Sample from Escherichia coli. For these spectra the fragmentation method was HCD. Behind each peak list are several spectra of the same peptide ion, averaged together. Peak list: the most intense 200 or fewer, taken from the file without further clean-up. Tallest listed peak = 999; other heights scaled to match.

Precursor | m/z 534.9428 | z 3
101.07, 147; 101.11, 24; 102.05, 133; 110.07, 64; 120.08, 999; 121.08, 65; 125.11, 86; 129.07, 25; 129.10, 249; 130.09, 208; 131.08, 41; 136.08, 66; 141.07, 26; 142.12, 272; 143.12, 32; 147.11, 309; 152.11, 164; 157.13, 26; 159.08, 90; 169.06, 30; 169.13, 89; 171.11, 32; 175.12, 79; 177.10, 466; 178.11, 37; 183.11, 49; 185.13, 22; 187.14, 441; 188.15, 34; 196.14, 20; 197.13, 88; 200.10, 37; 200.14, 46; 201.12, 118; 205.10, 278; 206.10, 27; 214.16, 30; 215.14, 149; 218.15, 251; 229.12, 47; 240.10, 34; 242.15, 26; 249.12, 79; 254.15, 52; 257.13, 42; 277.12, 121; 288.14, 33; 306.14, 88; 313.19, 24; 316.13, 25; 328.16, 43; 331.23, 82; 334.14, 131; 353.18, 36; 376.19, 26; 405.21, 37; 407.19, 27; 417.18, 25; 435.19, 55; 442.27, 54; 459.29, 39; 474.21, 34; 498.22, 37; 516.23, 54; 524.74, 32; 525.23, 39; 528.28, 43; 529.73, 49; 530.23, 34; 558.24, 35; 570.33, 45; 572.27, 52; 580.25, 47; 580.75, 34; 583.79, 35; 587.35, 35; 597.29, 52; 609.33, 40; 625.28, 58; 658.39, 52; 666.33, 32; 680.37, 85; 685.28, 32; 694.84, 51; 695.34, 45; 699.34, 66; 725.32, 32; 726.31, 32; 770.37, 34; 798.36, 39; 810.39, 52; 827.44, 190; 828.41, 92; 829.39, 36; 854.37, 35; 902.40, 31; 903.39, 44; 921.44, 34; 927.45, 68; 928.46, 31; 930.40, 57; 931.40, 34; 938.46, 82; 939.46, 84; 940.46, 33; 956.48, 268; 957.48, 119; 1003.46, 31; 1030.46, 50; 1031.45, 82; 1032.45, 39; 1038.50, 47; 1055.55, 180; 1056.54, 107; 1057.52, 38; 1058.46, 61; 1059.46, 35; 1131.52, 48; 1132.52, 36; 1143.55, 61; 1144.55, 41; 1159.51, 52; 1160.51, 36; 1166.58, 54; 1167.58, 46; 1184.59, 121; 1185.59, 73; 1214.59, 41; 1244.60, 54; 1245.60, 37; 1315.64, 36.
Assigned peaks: 147.11 is y1 +K | 218.15 is y2 +A | 331.23 is y3 +L | 459.29 is y4 +Q | 587.35 is y5 +Q | 658.39 is y6 +A | 956.48 is y8 +E[+21.9819]F | 1055.55 is y9 +V | 528.28 is y9(2+) | 1184.59 is y10 +E | 666.33 is y11(2+) +F | 694.84 is y12(2+) +G | 215.14 is b2 +LT | 798.36 is b7 | 129.10 is y1-H2O | 130.09 is y1-NH3 | 200.14 is y2-H2O | 201.12 is y2-NH3 | 442.27 is y4-NH3 | 570.33 is y5-NH3 | 938.46 is y8-H2O | 939.46 is y8-NH3 | 1166.58 is y10-H2O | 583.79 is y10-H2O(2+) | 197.13 is b2-H2O | 254.15 is b3-H2O | 187.14 is a2 | 770.37 is a7 | 131.08 is TG-CO internal | 141.07 is TG-H2O internal | 157.13 is LA-CO internal | 159.08 is TG internal | 177.10 is GF-CO internal | 185.13 is LA internal | 200.10 is AQ internal | 205.10 is GF internal | 214.16 is QL-CO internal | 229.12 is EV internal | 242.15 is QL internal | 249.12 is FE-CO internal | 257.13 is QQ internal | 277.12 is FE internal | 288.14 is TGF-H2O internal | 306.14 is TGF internal | 313.19 is QLA internal | 316.13 is GFE-H2O internal | 328.16 is AQQ internal | 334.14 is GFE internal | 376.19 is FEV internal | 435.19 is TGFE internal | 101.07 is immonium Q | 101.11 is immonium K | 102.05 is immonium E | 120.08 is immonium F | 121.08 is immonium F M+1 | 178.11 is GF-CO internal M+1 | 188.15 is a2 M+1 | 206.10 is GF internal M+1 | 695.34 is y12(2+) M+1 | 940.46 is y8-NH3 M+1 | 957.48 is y8 M+1 | 1056.54 is y9 M+1 | 1167.58 is y10-H2O M+1 | 1185.59 is y10 M+1
Rank 1: LTGFEVEFAQQLAK, carrying a sodium ion in place of a proton (+21.982 Da) at an undetermined site
Estimated probability: 99%
Taxon: Escherichia coli